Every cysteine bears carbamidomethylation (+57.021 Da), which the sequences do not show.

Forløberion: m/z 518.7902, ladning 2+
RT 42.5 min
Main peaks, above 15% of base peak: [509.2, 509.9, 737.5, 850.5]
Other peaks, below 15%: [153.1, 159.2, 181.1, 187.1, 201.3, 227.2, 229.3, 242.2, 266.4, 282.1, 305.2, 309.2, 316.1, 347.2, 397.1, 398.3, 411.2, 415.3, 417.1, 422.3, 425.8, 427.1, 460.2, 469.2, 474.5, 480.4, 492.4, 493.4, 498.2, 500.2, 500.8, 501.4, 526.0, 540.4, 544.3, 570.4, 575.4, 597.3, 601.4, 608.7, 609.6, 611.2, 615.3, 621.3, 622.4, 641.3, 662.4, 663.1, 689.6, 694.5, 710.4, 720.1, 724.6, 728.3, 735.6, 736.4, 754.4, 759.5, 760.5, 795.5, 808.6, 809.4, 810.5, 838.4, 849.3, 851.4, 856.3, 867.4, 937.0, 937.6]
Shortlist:
  VSLDEALQR(+6) | 99%
Elemental formula: C37[13C]6H75N13O16
Theoretical neutral mass: 1035.5656 Da
Share of listed intensity explained: 64%
Bond coverage: 8 of 8
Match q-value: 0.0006
Source protein: Plectin (Plec, Q9QXS1)
Residues: 4550-4558
Protein's organism: Mus musculus
Order not fixed by the main ion series: none
Annotation:
- 181.1: y1+
- 187.1: b2+
- 282.1: b3-H2O+
- 309.2: y2+
- 415.3: b4+
- 422.3: y3+
- 425.8: y7++
- 493.4: y4+
- 509.9: precursor-H2O++
- 597.3: b6-H2O+
- 615.3: b6+
- 622.4: y5+
- 710.4: b7-H2O+
- 728.3: b7+
- 737.5: y6+
- 850.5: y7+
- 851.4: y7+ isotope
- 856.3: b8+
- 937.6: y8+

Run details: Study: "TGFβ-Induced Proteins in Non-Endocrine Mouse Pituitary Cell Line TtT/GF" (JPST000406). organism=Mus musculus. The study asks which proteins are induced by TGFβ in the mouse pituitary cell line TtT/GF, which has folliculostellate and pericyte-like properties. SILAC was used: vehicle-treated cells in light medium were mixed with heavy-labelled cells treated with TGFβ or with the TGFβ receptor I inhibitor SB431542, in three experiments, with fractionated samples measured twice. The sample: strain: TtT/GF; material: cultured cells; silac mix: vehicle (light) and SB431542 TGFβ receptor I inhibitor (heavy); fraction: fraction 3. Protease used: trypsin. The instrument used was LTQ Orbitrap. Expect fragment mass errors of up to 0.5 m/z.